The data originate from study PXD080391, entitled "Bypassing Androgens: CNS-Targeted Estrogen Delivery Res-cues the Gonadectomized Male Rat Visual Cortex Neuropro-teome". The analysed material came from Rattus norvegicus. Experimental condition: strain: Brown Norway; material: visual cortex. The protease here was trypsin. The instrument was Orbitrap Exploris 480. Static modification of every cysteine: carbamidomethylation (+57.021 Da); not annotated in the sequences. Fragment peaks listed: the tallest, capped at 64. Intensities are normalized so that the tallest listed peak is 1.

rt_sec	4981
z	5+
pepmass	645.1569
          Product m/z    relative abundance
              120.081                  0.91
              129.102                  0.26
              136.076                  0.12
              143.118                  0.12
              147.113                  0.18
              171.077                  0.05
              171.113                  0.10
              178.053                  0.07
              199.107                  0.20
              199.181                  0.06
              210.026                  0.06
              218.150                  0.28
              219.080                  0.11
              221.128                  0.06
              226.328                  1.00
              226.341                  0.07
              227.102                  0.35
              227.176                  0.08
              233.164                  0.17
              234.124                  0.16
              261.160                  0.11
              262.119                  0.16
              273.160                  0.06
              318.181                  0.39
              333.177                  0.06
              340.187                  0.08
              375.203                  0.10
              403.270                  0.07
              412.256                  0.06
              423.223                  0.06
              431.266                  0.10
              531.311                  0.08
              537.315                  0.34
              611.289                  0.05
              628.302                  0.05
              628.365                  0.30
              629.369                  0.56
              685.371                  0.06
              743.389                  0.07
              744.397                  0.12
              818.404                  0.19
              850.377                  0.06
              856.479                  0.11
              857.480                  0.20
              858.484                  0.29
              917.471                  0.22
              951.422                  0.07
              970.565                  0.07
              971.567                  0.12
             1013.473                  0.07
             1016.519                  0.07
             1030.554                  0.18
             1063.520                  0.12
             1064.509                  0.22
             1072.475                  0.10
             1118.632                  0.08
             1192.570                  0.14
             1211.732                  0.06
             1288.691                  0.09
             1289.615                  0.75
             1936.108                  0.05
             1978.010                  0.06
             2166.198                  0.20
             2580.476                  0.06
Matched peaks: 120.081 is Imm-F | 129.102 is y1-18 | 136.076 is Imm-Y | 147.113 is y1 | 412.256 is b4 | 1211.732 is y11 | 2166.198 is y19
Hits:
- QGLLPLTFADPSDYNKIHPVDKLTIQGLK (60%)